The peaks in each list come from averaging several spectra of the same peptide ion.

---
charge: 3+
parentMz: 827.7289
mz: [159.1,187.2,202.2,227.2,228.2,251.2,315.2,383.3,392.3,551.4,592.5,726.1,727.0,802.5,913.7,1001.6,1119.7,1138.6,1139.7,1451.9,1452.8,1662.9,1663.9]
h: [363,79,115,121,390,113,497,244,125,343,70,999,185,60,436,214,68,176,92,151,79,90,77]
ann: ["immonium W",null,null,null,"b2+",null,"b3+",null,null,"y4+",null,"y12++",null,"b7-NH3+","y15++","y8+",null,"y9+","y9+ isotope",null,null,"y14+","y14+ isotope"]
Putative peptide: LNSILDYPDPNTHTFSDAFWK
ID confidence: good, 90%
Formula: C115H161N27O35
Theoretical neutral mass: 2480.1648 Da
Share of listed intensity explained: 73%
Stretches of unproven order: L1-N2, I4-D6, P8-D9, P10-T12, T14-D17, A18-K21

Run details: The material is from Zea mays. Fragmentation technique: HCD. Fragment m/z values are accurate only to about 0.5.